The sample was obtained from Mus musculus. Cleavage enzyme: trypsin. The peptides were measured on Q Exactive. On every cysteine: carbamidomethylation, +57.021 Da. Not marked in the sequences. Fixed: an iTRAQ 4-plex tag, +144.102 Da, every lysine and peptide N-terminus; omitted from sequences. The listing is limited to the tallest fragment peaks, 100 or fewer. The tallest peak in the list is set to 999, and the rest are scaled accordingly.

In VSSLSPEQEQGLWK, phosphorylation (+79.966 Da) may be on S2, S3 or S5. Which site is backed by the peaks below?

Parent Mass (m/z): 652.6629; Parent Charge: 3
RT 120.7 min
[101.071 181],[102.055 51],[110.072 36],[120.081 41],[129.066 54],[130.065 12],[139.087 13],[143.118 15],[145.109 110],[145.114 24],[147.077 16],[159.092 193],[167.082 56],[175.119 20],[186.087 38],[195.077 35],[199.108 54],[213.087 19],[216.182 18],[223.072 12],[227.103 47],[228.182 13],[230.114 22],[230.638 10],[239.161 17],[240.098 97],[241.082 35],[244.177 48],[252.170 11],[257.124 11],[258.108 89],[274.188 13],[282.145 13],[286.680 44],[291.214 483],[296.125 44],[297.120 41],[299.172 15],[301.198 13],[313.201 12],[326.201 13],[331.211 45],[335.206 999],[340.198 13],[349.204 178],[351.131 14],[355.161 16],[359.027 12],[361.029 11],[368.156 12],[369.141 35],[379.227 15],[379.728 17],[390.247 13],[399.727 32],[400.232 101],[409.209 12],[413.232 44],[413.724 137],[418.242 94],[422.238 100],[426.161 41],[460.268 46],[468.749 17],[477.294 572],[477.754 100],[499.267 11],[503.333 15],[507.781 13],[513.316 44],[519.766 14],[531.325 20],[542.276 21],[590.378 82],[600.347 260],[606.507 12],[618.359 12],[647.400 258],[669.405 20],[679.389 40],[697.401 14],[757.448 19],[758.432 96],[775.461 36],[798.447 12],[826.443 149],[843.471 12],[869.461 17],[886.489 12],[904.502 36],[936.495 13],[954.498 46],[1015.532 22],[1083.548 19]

The site of modification is S5; the peptide is VSSLS(+79.97)PEQEQGLWK. S5, not S3, is consistent with b3 at 418.242 and b4 at 531.325. Take b2 at 331.211, b3 at 418.242 and b4 at 531.325: this evidence fits S5 and not S2.

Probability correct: 99%
What each peak is:
ion	m/z
y1	291.214
y2	477.294
y3	590.378
y4	647.400
y5	775.461
y6	904.502
b1	244.177
b2	331.211
b3	418.242
b4	531.325
y1-NH3	274.188
y2-NH3	460.268
y2-NH3(2+)	230.638
y5-NH3	758.432
y6-H2O	886.489
y7-NH3	1015.532
y7-H2O(2+)	507.781
b2-H2O	313.201
b3-H2O	400.232
b4-H2O	513.316
b5-H3PO4	600.347
b6-H3PO4	697.401
b7-H3PO4	826.443
b8-H3PO4	954.498
b9-H3PO4	1083.548
a1	216.182
a3	390.247
a4	503.333
internal QG	186.087
internal PE-CO	199.108
internal PE	227.103
internal EQ-CO	230.114
internal EQ-H2O	240.098
internal EQ	258.108
internal QGL	299.172
internal PEQ	355.161
immonium Q	101.071
immonium E	102.055
immonium W	159.092
intact tag	145.109